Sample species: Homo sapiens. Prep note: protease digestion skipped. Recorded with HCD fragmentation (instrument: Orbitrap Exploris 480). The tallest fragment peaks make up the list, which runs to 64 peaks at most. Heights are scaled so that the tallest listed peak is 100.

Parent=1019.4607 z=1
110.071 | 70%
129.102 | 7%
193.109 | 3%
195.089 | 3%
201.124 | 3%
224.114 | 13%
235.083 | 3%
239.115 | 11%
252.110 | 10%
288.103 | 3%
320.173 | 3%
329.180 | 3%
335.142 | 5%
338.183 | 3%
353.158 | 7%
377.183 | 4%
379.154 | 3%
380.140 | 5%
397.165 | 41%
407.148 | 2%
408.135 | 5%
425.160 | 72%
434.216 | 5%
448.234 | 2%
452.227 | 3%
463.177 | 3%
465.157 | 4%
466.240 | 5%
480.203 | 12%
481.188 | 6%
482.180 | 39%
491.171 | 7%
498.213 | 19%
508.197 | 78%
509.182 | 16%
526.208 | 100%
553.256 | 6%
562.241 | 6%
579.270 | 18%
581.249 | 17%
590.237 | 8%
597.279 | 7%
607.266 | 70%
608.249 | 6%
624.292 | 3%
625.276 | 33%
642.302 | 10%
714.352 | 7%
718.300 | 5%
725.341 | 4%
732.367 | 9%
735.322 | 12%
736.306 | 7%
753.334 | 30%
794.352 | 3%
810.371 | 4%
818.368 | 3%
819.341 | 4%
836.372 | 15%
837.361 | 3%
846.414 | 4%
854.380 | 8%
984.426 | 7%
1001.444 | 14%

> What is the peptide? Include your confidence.
1) [Acetyl]-MNHTVQTF - secure, 99%

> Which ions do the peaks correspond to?
imm H (110.07), int(TV) (201.12), int(NH-CO) (224.11), int(HT) (239.12), int(NH) (252.11), b2 (288.10), int(HTV-H2O) (320.17), int(TVQ) (329.18), int(HTV) (338.18), int(NHT) (353.16), y3-H2O (377.18), a3 (397.17), b3 (425.16), int(NHTV) (452.23), int(HTVQ) (466.24), a4 (498.21), b4-H2O (508.20), b4-NH3 (509.18), b4 (526.21), a5 (597.28), b5-H2O (607.27), b5-NH3 (608.25), b5 (625.28), y6-H2O (714.35), a6 (725.34), y6 (732.37), b6-H2O (735.32), b6-NH3 (736.31), b6 (753.33), b7-H2O (836.37), b7-NH3 (837.36), y7 (846.41), b7 (854.38), p-H2O (1001.44)

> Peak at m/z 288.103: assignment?
m/z 288.103 is due to b2, that is, the first 2 residues (MN), charge 1+.

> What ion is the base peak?
m/z 526.208 represents b4, namely the first 4 residues (MNHT), charge 1+.

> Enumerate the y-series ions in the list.
y6 and y7.

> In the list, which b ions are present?
b2, b3, b4, b5, b6 and b7.